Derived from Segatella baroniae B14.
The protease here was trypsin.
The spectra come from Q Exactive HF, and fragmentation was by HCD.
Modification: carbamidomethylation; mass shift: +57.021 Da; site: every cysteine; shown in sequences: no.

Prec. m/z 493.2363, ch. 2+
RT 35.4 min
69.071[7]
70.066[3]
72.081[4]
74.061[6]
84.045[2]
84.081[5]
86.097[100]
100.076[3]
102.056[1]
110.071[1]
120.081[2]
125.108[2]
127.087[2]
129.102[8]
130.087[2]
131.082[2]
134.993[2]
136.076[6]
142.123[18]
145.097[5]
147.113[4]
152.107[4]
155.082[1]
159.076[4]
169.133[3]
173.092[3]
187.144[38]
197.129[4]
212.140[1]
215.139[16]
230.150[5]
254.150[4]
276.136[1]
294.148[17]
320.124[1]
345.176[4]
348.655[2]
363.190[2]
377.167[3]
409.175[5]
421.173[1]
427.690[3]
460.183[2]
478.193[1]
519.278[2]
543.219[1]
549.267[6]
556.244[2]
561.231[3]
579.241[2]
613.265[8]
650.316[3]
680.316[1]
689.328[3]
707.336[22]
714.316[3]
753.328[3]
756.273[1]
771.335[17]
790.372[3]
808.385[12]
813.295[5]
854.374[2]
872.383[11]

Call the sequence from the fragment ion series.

The precursor ion at m/z 493.2363 carries charge 2+, so its neutral mass is 984.458 Da.

y series | from C-terminus | start H2O + H+ (19.018):
y1 147.113: +128.095 = K
y2 294.148: +147.035 = M(+15.99)
y3 409.175: +115.027 = D
y4 556.244: +147.069 = F
y5 613.265: +57.021 = G
y6 714.316: +101.051 = T
y7 771.335: +57.019 = G
y8 872.383: +101.048 = T
Delta mass, final y ion to intact peptide (MH+): 113.08 = L/I

Sequence matched: ITGTGFDM(ox)K (theoretical mass 984.459 Da). The ladders do not distinguish L from I.

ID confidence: 99%
Annotation:
- y1, 147.113
- y2, 294.148
- y3, 409.175
- y4, 556.244
- y5, 613.265
- y6, 714.316
- y7, 771.335
- y8, 872.383
- b2, 215.139
- y1-H2O, 129.102
- y1-NH3, 130.087
- y2-CH4SO, 230.150
- y2-H2O, 276.136
- y3-CH4SO, 345.176
- y5-CH4SO, 549.267
- y6-CH4SO, 650.316
- y6-H2O++, 348.655
- y7-CH4SO, 707.336
- y7-H2O, 753.328
- y7-H2O++, 377.167
- y8-CH4SO, 808.385
- y8-H2O, 854.374
- y8-H2O++, 427.690
- b2-H2O, 197.129
- b3-H2O, 254.150
- a2, 187.144
- internal TG-CO, 131.082
- internal TG, 159.076
- internal GFD, 320.124
- internal TGFD, 421.173
- immonium T, 74.061
- immonium K-NH3, 84.081
- immonium L/I, 86.097
- immonium F, 120.081